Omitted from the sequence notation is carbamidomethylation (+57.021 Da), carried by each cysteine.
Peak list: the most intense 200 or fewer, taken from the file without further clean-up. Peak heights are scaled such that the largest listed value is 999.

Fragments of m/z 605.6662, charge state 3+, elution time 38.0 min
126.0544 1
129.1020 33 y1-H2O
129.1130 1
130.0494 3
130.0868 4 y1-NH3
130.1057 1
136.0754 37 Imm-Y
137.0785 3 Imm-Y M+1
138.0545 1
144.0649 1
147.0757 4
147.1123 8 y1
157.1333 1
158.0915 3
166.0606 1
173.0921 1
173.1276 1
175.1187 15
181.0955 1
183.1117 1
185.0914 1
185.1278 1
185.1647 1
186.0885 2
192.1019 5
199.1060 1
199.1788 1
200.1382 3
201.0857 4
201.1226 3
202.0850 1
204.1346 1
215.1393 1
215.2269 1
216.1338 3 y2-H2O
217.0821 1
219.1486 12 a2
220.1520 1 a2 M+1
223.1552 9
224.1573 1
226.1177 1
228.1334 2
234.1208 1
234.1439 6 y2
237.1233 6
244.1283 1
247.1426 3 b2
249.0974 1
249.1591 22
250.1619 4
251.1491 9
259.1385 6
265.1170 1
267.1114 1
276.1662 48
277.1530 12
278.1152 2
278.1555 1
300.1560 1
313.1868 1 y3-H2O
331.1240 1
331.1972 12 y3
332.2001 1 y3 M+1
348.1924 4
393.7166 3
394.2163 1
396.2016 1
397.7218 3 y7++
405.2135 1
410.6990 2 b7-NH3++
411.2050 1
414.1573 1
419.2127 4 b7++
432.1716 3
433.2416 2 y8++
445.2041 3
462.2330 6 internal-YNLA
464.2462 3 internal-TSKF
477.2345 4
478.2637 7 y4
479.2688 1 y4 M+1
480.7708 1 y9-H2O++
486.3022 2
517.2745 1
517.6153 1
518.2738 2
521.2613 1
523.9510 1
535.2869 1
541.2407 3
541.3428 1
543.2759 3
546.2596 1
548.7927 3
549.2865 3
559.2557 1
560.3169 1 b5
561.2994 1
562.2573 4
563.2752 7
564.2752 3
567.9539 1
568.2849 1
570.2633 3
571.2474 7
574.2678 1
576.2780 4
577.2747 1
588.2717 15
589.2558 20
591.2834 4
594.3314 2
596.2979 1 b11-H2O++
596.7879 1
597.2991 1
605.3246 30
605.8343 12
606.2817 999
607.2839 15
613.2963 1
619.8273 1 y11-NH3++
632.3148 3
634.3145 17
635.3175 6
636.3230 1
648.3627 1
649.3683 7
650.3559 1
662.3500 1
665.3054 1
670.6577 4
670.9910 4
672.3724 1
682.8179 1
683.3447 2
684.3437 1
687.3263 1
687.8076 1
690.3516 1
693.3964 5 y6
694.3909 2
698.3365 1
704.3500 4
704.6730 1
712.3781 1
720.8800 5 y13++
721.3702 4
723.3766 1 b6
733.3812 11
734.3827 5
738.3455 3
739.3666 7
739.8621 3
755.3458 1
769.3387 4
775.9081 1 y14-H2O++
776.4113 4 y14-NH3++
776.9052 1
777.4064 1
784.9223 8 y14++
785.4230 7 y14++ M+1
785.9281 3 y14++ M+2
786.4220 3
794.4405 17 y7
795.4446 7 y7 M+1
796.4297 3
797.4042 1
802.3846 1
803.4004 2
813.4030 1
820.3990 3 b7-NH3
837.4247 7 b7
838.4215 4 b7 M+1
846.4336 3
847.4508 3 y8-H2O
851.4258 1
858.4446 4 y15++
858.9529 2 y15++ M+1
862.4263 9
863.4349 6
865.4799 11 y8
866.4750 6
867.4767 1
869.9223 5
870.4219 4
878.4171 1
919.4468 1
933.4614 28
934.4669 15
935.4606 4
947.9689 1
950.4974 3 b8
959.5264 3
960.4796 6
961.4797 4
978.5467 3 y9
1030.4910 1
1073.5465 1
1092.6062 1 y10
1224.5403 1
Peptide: VFKGQYNLATSKFPSK
Conf.: 99%
Mods: none
Calculated monoisotopic mass: 1813.9727 Da
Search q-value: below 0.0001
Protein match: Xaa-Pro aminopeptidase ApepP (100115136, A0A7M7G1Z4)
Residues: 442-457
Order not shown by the fragments: G4-Q5, S11-K12
Likely also present: YLAEVATGETR/2 at m/z 605.31, with y1 175.1187, y2 276.1662, b2 277.1530, b3 348.1924, b4 477.2345, y5 563.2752, y6 634.3145, y7 733.3812, y8 862.4263, y9 933.4614

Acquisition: Derived from Nasonia vitripennis. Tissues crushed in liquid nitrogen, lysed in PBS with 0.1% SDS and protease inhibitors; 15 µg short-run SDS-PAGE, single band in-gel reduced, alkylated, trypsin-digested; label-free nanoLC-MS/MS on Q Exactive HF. Digestion: trypsin. The instrument in this experiment was Q Exactive HF.